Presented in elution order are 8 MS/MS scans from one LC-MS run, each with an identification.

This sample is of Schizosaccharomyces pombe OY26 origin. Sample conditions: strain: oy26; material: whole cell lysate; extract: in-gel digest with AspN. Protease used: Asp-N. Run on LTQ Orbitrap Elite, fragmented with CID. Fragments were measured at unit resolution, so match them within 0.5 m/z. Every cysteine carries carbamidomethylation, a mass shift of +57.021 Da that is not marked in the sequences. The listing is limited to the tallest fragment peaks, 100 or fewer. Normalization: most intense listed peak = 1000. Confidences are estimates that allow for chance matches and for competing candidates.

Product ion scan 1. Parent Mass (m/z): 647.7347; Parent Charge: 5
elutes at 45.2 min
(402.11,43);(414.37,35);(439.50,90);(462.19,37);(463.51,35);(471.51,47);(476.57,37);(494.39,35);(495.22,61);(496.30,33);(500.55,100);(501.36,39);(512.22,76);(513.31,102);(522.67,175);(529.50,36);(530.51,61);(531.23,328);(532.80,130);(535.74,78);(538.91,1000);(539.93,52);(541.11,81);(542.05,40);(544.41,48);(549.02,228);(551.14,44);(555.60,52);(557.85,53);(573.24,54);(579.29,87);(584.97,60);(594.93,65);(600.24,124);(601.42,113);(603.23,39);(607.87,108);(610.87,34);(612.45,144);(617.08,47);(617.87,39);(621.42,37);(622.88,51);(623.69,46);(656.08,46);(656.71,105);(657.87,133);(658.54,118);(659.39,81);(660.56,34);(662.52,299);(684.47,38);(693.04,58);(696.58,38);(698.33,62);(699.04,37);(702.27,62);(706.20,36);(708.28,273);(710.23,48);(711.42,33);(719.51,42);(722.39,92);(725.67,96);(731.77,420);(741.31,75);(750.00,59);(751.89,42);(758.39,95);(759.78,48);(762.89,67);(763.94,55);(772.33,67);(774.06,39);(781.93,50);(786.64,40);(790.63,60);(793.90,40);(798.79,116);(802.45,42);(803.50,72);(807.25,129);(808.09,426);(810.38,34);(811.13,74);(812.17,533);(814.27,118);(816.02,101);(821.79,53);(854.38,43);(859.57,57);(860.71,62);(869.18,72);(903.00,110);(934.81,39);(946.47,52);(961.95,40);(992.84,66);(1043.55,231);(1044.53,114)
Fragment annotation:
* 402.11 = y5
* 513.31 = y6-NH3
* 538.91 = b16+++
* 600.24 = b18+++
* 657.87 = b13++
* 731.77 = b22+++
* 946.47 = y10
* 1043.55 = y11
* 1044.53 = y11 M+1
Peptide call: DTSRGVRKSKAGAPSDPSSVHAPSSLEKPAGTG (very high)
Modified residues: none
Elemental formula: C134H224N44O49
Precursor error: -0.5 ppm

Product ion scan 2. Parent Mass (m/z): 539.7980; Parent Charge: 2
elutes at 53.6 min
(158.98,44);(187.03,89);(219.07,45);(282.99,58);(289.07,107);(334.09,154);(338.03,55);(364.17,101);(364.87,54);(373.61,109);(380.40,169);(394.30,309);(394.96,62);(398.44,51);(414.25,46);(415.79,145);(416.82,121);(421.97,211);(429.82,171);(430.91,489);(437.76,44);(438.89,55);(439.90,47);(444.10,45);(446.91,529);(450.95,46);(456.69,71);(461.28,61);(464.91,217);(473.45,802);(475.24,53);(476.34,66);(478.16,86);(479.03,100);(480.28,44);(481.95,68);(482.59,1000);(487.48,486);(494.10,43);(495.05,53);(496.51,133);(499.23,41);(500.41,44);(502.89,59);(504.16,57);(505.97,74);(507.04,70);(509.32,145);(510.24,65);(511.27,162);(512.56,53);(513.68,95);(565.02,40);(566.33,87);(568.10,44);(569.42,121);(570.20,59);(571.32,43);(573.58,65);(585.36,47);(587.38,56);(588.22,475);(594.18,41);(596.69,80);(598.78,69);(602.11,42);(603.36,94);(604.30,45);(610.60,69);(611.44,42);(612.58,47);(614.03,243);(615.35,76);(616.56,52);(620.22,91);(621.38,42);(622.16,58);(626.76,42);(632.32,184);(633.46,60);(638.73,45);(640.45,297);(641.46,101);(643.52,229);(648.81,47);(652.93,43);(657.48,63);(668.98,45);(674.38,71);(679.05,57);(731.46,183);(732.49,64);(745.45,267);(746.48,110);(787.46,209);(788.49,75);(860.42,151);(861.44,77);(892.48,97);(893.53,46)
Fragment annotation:
* 158.98 = a2
* 187.03 = b2
* 219.07 = y2
* 334.09 = b3
* 430.91 = b7++
* 446.91 = y7++
* 473.45 = y8-H2O++
* 482.59 = y8++
* 487.48 = b8++
* 585.36 = b5-H2O
* 603.36 = b5
* 604.30 = b5 M+1
* 615.35 = y5-NH3
* 632.32 = y5
* 633.46 = y5 M+1
* 731.46 = b6
* 732.49 = b6 M+1
* 745.45 = y6
* 746.48 = y6 M+1
* 860.42 = b7
* 861.44 = b7 M+1
* 892.48 = y7
* 893.53 = y7 M+1
Peptide call: DAFIRKEIS (very high)
Modified residues: none
Elemental formula: C48H79N13O15
Precursor error: -0.4 ppm

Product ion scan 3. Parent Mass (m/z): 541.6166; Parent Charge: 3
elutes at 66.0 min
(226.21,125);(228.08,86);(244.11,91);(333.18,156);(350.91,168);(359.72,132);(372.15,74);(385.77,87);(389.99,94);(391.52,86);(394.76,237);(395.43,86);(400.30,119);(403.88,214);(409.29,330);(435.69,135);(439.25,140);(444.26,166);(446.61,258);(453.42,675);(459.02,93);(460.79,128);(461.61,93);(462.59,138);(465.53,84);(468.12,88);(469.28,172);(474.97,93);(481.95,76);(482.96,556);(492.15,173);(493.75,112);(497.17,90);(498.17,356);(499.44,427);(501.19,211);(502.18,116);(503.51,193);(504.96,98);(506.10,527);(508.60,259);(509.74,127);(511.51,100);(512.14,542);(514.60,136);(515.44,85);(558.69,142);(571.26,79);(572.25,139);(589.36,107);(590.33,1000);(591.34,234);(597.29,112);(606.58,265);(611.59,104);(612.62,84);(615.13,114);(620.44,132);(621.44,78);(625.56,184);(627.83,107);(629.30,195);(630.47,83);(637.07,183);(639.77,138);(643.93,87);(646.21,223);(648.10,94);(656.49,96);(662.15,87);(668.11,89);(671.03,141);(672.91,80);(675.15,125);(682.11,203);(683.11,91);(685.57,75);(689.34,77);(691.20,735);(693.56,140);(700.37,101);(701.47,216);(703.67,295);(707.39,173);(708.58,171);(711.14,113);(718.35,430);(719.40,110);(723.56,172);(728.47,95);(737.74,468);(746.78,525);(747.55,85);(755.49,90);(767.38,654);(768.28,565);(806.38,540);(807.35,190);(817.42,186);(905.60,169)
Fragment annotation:
* 244.11 = b2
* 333.18 = y3
* 359.72 = y7++
* 372.15 = b3
* 403.88 = b7++
* 409.29 = y8++
* 453.42 = b8++
* 459.02 = y9++
* 512.14 = b14+++
* 589.36 = b11++ or b5-NH3
* 590.33 = y6
* 591.34 = y6 M+1
* 689.34 = b6-H2O
* 707.39 = b6
* 718.35 = y7
* 719.40 = y7 M+1
* 767.38 = b14++
* 806.38 = b7
* 807.35 = b7 M+1
* 817.42 = y8
Peptide call: DKQFSTVVQGSIDKA (very high)
Modified residues: none
Elemental formula: C70H115N19O25
Precursor error: -2.0 ppm

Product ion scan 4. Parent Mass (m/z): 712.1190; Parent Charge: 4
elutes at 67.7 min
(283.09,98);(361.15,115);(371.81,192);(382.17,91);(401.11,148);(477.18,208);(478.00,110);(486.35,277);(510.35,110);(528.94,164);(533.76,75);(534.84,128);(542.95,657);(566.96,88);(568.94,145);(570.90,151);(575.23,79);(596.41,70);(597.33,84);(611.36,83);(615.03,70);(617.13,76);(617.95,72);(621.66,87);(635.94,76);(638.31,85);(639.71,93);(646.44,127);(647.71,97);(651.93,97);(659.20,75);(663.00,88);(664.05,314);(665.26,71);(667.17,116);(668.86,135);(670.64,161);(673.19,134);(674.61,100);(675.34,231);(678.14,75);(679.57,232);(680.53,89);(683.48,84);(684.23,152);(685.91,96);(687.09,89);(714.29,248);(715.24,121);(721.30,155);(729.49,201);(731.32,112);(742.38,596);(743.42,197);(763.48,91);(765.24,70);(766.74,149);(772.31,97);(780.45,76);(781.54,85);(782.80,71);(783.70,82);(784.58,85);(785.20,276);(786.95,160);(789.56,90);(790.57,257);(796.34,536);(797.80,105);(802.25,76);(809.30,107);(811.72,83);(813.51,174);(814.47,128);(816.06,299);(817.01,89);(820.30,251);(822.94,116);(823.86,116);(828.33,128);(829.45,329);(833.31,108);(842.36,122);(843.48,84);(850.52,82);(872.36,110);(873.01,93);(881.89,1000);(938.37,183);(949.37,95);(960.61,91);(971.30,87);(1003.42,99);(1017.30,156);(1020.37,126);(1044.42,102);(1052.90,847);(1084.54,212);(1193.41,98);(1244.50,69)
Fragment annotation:
* 361.15 = y3
* 401.11 = b3
* 486.35 = b8++
* 542.95 = b9++
* 714.29 = b6
* 715.24 = b6 M+1
* 742.38 = y7
* 743.42 = y7 M+1
* 780.45 = y15-H2O++
* 785.20 = b14++
* 789.56 = y15++
* 796.34 = b22+++
* 813.51 = y8
* 829.45 = b23+++
* 842.36 = b7
* 843.48 = b7 M+1
* 881.89 = y17++
* 960.61 = y9
* 971.30 = b8
* 1017.30 = b18++
* 1052.90 = b19++
* 1084.54 = b9
Peptide call: DREPSEKELPSTAKETSFAPNAVKTL (very high)
Modified residues: none
Elemental formula: C123H201N33O44
Precursor error: -1.3 ppm

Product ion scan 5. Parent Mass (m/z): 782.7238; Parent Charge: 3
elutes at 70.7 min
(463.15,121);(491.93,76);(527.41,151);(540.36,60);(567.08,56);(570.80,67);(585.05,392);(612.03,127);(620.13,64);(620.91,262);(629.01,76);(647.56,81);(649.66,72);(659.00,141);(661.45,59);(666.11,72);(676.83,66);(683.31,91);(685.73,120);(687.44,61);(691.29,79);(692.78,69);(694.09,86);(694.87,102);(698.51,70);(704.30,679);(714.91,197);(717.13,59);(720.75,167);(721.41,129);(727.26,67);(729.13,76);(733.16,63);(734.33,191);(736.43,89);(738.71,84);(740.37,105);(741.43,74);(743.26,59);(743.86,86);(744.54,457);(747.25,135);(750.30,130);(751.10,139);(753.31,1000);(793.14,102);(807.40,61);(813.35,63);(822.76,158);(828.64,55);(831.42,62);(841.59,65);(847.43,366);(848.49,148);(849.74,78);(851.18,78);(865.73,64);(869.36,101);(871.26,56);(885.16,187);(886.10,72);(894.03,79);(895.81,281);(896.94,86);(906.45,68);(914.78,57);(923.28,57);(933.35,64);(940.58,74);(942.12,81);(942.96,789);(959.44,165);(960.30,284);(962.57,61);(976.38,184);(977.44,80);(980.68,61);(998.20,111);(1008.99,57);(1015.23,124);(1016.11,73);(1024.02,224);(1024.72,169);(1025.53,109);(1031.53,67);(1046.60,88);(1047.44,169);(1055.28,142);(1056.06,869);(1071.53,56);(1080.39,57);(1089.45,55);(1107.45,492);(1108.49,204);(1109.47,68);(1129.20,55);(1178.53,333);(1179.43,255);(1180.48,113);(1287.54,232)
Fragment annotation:
* 463.15 = y4
* 585.05 = b10++
* 683.31 = y17+++
* 694.09 = y12++
* 704.30 = b18+++
* 734.33 = y6
* 744.54 = y19+++
* 750.30 = b13++
* 753.31 = b19+++
* 813.35 = b7
* 831.42 = y14++
* 847.43 = y7
* 848.49 = y7 M+1
* 885.16 = b15++
* 942.96 = b16++
* 959.44 = y16++ or y8-NH3
* 976.38 = y8
* 977.44 = y8 M+1
* 1024.02 = y17++
* 1031.53 = b9
* 1046.60 = b18-H2O++
* 1089.45 = y9-H2O
* 1107.45 = y9
* 1108.49 = y9 M+1
* 1129.20 = b19++
* 1178.53 = y10
* 1179.43 = y10 M+1
Peptide call: DAIEKKQFAHAMELRDPEFA (very high)
Modified residues: none
Elemental formula: C104H160N28O32S
Precursor error: +0.9 ppm

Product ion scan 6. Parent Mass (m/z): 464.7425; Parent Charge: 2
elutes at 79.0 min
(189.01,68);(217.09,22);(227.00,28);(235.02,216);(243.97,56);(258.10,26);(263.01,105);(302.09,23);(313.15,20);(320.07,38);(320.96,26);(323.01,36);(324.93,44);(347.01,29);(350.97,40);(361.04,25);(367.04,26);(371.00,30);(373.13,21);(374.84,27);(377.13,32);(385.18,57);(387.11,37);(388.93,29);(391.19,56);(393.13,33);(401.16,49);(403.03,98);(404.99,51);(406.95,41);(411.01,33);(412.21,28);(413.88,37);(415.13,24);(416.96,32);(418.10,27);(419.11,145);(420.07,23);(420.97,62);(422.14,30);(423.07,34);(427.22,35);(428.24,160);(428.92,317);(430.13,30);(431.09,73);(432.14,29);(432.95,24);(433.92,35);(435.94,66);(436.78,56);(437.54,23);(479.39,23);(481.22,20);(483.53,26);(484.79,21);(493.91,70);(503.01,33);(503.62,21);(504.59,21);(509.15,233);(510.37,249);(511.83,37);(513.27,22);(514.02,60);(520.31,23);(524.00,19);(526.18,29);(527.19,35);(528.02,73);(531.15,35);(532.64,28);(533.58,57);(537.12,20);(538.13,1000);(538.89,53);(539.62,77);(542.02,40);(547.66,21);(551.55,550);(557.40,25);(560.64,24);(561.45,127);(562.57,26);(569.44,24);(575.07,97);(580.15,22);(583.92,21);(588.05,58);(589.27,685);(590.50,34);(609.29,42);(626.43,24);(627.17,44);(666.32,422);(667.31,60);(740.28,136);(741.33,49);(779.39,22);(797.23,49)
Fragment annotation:
* 235.02 = a2
* 263.01 = b2
* 302.09 = b3-H2O
* 320.07 = b3
* 401.16 = b4-H2O
* 419.11 = b4
* 420.07 = b4 M+1
* 510.37 = y4
* 609.29 = y5
* 666.32 = y6
* 667.31 = y6 M+1
Peptide call: DFGVYSLK (high)
Modified residues: none
Elemental formula: C44H65N9O13
Precursor error: +0.3 ppm

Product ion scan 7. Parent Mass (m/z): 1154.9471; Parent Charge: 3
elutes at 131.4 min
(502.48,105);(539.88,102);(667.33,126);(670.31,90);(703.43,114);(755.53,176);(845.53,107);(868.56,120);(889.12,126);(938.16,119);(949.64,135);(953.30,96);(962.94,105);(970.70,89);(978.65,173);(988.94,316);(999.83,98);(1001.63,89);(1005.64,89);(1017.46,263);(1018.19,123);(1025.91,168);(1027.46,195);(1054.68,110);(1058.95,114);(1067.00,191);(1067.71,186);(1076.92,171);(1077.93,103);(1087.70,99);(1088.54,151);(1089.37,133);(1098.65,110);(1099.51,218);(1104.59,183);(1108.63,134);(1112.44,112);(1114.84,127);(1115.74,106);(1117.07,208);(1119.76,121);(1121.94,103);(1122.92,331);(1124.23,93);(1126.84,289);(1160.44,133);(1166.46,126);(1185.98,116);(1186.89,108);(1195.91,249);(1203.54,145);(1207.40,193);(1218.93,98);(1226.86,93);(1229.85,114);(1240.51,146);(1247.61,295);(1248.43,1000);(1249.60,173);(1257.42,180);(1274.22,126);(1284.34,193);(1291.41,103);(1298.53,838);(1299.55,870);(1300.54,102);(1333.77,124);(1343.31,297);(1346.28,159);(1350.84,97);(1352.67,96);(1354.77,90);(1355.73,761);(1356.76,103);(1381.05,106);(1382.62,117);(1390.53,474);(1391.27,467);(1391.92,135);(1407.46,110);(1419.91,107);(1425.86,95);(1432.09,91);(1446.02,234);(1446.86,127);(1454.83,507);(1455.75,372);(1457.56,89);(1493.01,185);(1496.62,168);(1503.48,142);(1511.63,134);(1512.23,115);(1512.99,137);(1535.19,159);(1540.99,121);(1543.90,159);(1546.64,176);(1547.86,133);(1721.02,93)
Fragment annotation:
* 667.33 = b7-NH3
* 868.56 = b9
* 953.30 = y17++
* 988.94 = y18++
* 1166.46 = y22++
* 1203.54 = b12
* 1247.61 = y23++
* 1298.53 = y24++
* 1354.77 = y25++
* 1390.53 = y26++
* 1419.91 = y12
* 1546.64 = y29++
Peptide call: DANAAIQALTYAQVGASVISVLTEPKWFKGSLN (high)
Modified residues: none
Elemental formula: C157H248N40O48
Precursor error: +0.0 ppm

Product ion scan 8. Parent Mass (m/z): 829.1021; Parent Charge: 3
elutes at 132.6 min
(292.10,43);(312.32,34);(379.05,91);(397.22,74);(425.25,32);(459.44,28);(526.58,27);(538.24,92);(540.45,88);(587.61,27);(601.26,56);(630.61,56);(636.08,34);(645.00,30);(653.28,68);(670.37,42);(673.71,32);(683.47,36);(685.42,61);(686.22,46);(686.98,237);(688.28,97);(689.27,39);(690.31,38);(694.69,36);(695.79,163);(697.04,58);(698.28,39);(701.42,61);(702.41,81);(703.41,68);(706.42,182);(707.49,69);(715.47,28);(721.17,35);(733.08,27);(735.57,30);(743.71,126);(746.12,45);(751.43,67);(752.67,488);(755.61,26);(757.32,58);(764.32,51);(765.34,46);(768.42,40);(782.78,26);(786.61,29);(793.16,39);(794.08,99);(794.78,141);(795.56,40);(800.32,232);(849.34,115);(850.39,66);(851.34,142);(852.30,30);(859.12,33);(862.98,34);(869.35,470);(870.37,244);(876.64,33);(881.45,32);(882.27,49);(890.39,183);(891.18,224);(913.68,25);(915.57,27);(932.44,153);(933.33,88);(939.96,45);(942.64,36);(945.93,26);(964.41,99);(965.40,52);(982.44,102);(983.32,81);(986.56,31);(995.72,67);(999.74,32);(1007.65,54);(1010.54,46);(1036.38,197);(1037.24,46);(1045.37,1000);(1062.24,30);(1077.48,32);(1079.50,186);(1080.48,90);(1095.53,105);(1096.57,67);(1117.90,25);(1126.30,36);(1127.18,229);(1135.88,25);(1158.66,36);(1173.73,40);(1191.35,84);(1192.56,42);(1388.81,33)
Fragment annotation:
* 379.05 = y3-H2O
* 397.22 = y3
* 540.45 = b9++
* 686.98 = b12-H2O++
* 688.28 = y6-H2O
* 695.79 = b12++
* 706.42 = y6
* 707.49 = y6 M+1
* 752.67 = b13++
* 851.34 = y7-H2O
* 852.30 = y7-H2O M+1
* 869.35 = y7
* 870.37 = y7 M+1
* 890.39 = b15++
* 932.44 = b8
* 933.33 = b8 M+1
* 964.41 = y8-H2O
* 965.40 = y8-H2O M+1
* 982.44 = y8
* 983.32 = y8 M+1
* 1045.37 = b18++
* 1079.50 = b9
* 1080.48 = b9 M+1
* 1095.53 = y9
* 1096.57 = y9 M+1
Peptide call: DDPKSELFFPTILLYPLVYQS (high)
Modified residues: none
Elemental formula: C120H177N23O34
Precursor error: +0.7 ppm